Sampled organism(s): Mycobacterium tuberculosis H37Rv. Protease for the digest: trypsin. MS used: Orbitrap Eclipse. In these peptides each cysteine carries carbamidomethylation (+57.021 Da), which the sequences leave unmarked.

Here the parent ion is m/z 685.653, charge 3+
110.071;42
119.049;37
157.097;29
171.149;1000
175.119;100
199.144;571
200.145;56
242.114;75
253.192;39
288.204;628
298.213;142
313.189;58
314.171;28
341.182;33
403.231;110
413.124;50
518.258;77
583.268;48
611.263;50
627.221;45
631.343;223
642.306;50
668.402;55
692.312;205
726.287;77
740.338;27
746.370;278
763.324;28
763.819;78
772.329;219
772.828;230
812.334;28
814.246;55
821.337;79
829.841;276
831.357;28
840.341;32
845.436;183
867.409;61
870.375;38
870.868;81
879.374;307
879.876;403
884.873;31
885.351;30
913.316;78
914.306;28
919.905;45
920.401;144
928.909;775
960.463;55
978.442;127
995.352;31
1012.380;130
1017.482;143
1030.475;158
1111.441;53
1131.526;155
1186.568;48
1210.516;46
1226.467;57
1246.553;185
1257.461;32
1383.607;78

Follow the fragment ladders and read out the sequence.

Precursor m/z = 685.653, charge = 3+, neutral mass = 2053.937 Da.

Stepping through the y ions from the C-terminus, beginning from water plus a proton (19.018):
y1 175.119: +156.101 = R
y2 288.204: +113.085 = L/I
y3 403.231: +115.027 = D
y4 518.258: +115.027 = D
y5 631.343: +113.085 = L/I
y6 746.370: +115.027 = D
y7 845.436: +99.066 = V
y8 960.463: +115.027 = D
y9 1017.482: +57.019 = G
y10 1131.526: +114.044 = N
y11 1246.553: +115.027 = D
y12 1383.607: +137.054 = H
Difference between MH+ and the last y ion: 671.34 = an open gap

b ions in order from the N-terminus, measured from a proton (1.007):
b2 199.144: +198.137 = maybe V + V
b3 298.213: +99.069 = V
b 1210.516: +912.303 = an open gap

Given the precursor mass, the b ion at 298.213 and the y ion at 1383.607 break bonds that are 374.13 apart: an open gap

Together the steps give (198.137 Da)V(374.13 Da)HDNGDVDLDDLR, with each open stretch written as its mass. L = Leu or Ile.

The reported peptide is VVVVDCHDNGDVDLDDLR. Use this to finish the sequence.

198.137: VV, 198.137 by calculation
374.13: VDC(cam), 374.126 by calculation
Calculated mass 2053.937 Da; observed 2053.937 Da.

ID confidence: near certain, 99%
Matched peaks:
171.149 → a2
928.909 → y16 2+
288.204 → y2
199.144 → b2
879.876 → y15 2+ isotope
879.374 → y15 2+
746.370 → y6
829.841 → y14 2+
772.828 → y13 2+ isotope
631.343 → y5
772.329 → y13 2+
692.312 → y12 2+
1246.553 → y11
845.436 → y7
1131.526 → y10
920.401 → y16-NH3 2+
1017.482 → y9
298.213 → b3
978.442 → y17 2+
403.231 → y3
175.119 → y1
870.868 → y15-NH3 2+
1383.607 → y12
763.819 → y13-NH3 2+
518.258 → y4
960.463 → y8
413.124 → internal-DCH
1210.516 → b11
919.905 → y16-H2O 2+
110.071 → imm H
870.375 → y15-H2O 2+
314.171 → internal-VVD
763.324 → y13-H2O 2+